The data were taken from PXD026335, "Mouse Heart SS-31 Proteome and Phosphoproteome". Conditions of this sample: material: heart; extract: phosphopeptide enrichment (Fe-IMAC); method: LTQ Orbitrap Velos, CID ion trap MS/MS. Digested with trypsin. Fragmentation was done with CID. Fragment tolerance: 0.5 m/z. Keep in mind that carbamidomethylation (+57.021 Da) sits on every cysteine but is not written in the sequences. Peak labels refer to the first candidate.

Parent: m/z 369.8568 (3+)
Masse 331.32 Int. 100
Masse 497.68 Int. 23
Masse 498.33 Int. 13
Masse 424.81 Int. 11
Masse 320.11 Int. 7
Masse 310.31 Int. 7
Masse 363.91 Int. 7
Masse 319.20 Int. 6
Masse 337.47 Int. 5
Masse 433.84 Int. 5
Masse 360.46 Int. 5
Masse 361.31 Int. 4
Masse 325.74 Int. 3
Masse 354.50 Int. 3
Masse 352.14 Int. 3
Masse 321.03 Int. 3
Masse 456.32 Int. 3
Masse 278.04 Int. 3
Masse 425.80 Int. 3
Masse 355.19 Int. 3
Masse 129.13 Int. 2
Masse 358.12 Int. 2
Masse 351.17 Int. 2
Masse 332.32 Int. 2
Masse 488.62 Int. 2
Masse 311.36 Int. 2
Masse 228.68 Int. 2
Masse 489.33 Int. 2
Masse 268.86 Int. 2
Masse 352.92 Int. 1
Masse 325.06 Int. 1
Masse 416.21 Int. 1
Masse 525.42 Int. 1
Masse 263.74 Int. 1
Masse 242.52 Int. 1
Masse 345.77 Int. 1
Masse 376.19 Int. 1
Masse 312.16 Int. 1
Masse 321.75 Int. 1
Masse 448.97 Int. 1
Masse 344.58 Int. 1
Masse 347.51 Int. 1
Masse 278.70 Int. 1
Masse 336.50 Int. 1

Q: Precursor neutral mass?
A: A neutral mass of 1106.549 Da follows from (m/z − 1.00728) × 3.

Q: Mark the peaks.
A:
433.84,y7++
497.68,y8++
355.19,y3-H2O+
456.32,y4-H3PO4+
424.81,y7-H2O++
319.20,b6-H3PO4++

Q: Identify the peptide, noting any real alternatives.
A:
1) LKQPST[Phospho]PTR | good
2) LKQPS[Phospho]TPTR | speculative
Positional isomers that this scan does not fully resolve.

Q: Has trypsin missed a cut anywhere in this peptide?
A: Yes, 1; the enzyme did not cut after K2.

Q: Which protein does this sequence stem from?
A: Dual specificity mitogen-activated protein kinase kinase 2 (Map2k2, Q63932), residues 390 to 398.

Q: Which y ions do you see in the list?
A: y7 and y8.

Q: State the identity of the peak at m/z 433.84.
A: That peak, m/z 433.84, is y7++: the last 7 residues (QPSTPTR), charge 2+.